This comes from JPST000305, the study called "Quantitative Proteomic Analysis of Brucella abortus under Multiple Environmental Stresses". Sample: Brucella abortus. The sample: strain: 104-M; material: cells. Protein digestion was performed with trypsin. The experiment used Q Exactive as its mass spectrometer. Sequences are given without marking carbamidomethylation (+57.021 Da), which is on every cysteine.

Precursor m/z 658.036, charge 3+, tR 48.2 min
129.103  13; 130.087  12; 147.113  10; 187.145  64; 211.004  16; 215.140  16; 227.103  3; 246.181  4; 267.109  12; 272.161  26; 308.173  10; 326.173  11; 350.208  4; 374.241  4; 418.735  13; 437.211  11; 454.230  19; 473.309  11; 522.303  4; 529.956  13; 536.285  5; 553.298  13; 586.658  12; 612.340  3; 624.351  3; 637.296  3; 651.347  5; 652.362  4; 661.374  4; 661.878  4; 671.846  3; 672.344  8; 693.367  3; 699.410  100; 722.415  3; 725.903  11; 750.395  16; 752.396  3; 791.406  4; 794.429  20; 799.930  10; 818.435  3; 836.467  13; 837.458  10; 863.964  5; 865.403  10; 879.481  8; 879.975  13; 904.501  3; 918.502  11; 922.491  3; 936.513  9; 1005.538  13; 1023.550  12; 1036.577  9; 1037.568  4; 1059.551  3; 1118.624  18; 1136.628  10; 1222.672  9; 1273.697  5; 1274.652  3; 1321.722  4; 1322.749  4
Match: TIGLHEVSVSLHPEVQVK
Confidence: 99%
Runners-up: none
Elemental formula: C88H146N24O27
Calculated mass: 1971.0789 Da
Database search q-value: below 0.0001
Protein match: Large ribosomal subunit protein bL9 (rplI, Q57ER5)
Measured neutral mass: 1971.086 Da
Order not fixed by the main ion series: P13-E14
Peak annotations: 699.410 (y6+) | 187.145 (a2+) | 272.161 (b3+) | 794.429 (y14++) | 454.230 (int(PEVQ)) | 1118.624 (b11-H2O+) | 215.140 (b2+) | 750.395 (b14++) | 836.467 (y7+) | 1005.538 (b10-H2O+) | 129.103 (y1-H2O+) | 879.975 (y16++ isotope) | 418.735 (y7++) | 553.298 (int(PEVQV)) | 130.087 (y1-NH3+) | 1023.550 (b10+) | 267.109 (int(HE)) | 586.658 (y16+++) | 725.903 (y13++) | 473.309 (y4+) | 326.173 (b6++) | 437.211 (int(GLHE)) | 918.502 (b9-H2O+) | 1136.628 (b11+) | 147.113 (y1+) | 799.930 (b15++) | 308.173 (int(GLH)) | 837.458 (b8+) | 1036.577 (y9+) | 936.513 (b9+) | 1222.672 (y11+) | 879.481 (y16++) | 863.964 (b16++) | 1273.697 (b12+) | 651.347 (b6+) | 522.303 (b5+) | 350.208 (y6++) | 661.878 (y12++ isotope) | 374.241 (y3+) | 661.374 (y12++) | 652.362 (precursor-NH3+++) | 246.181 (y2+) | 904.501 (b17-H2O++) | 227.103 (int(PE)) | 624.351 (y17+++)